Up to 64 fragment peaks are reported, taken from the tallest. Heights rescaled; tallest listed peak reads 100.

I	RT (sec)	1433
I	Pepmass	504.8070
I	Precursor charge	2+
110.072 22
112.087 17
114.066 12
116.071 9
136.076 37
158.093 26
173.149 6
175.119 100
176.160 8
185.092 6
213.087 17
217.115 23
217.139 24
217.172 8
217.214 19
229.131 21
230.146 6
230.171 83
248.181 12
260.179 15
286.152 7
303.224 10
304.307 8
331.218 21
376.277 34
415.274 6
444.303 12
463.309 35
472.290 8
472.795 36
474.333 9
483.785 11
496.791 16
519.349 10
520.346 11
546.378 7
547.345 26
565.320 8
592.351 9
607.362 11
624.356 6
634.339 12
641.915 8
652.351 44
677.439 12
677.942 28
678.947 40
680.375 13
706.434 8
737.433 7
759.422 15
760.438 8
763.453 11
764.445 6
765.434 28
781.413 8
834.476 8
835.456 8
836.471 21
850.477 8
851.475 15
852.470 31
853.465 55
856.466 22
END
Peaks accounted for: 112.09 immonium R-NH3, 136.08 immonium Y, 158.09 y1-NH3, 175.12 y1, 229.13 y2-NH3, 230.17 intact tag, 286.15 y3-NH3, 303.22 a1, 331.22 b1, 444.30 b2, 607.36 b3, 706.43 b4, 763.45 b5
What it could be:
#1 [TMT6plex]-TLYVGAR - very strong
Chemical formula: C43[13C]4H78N11[15N]O12
Monoisotopic mass: 1007.5967 Da
Precursor error: +2.8 ppm
Matched intensity: 31%
Backbone bonds with an ion: 6 of 6
Measured neutral mass: 1007.599 Da
Residues whose order the peaks leave open: none

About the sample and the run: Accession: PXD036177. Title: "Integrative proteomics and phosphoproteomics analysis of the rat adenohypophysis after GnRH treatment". Organism: Rattus norvegicus. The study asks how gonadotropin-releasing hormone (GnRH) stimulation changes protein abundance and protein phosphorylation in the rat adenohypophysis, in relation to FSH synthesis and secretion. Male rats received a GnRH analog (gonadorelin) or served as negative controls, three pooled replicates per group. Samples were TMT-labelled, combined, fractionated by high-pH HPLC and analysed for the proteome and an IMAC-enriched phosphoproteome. Experimental condition: material: adenohypophysis; multiplexed conditions: negative control and GnRH (gonadorelin) treated. The protein sample was treated with trypsin for digestion. How were the spectra acquired? On Q Exactive HF, using HCD.